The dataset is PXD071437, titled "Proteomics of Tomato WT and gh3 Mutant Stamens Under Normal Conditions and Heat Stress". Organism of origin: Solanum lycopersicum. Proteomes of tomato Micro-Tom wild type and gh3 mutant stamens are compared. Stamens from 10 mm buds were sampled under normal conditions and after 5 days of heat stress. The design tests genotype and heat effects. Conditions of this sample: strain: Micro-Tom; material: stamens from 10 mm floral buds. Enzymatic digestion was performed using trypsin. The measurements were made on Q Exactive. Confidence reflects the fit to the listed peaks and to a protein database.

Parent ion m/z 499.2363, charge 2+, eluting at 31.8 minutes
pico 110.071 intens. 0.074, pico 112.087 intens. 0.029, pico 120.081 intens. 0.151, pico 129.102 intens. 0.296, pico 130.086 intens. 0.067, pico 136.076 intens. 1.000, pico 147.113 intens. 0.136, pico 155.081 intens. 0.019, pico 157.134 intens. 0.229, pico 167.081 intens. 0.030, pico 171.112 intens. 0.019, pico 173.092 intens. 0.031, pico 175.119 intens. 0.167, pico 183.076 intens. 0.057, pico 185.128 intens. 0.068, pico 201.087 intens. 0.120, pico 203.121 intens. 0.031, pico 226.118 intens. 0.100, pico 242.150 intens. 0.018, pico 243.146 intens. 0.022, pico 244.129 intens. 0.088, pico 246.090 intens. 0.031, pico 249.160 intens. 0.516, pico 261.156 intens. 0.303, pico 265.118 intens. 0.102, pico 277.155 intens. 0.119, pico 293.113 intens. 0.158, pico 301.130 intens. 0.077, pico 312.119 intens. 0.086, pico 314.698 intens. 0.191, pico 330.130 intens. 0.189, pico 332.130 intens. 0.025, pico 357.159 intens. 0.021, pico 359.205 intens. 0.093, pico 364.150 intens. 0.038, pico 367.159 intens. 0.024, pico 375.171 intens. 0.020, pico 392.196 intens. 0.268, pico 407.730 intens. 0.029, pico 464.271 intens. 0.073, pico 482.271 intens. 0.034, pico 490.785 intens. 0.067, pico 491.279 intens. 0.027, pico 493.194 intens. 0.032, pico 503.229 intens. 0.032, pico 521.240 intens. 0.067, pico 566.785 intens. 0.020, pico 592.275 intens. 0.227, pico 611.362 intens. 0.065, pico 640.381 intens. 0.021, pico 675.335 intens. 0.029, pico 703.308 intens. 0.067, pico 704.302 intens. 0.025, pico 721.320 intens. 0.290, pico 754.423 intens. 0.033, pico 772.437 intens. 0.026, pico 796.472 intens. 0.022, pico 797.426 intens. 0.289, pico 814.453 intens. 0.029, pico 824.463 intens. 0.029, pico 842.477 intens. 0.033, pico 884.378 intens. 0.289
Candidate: IYEAEMNK, 99%
Modifications: none; Molecular formula: C43H68N10O15S; Calculated mass: 996.4586 Da; Mass error: -0.6 ppm; Share of listed intensity explained: 68%; From protein: Uncharacterized protein (LOC101249875, A0A3Q7JES0); Location: 52-59; Observed mass: 996.458 Da
Peaks accounted for: y1-H2O at 129.102 | y1-NH3 at 130.086 | imm Y at 136.076 | y1 at 147.113 | int(EA-CO) at 173.092 | int(EA-H2O) at 183.076 | int(EA) at 201.087 | y2-H2O at 243.146 | y2-NH3 at 244.129 | int(MN) at 246.090 | a2 at 249.160 | y2 at 261.156 | int(YE-CO) at 265.118 | b2 at 277.155 | int(YE) at 293.113 | int(EAE-H2O) at 312.119 | int(EAE) at 330.130 | int(AEM) at 332.130 | int(YEA) at 364.150 | y3-NH3 at 375.171 | y3 at 392.196 | int(YEAE) at 493.194 | y4-H2O at 503.229 | y4 at 521.240 | y5 at 592.275 | y6-H2O at 703.308 | y6 at 721.320 | y7 at 884.378
Likely also present: ALGEIRPSR/2 at m/z 499.79, with y1 at 175.119 | b2 at 185.128 | b3 at 242.150 | y3 at 359.205 | b6 at 640.381 | y7 at 814.453 | b8 at 824.463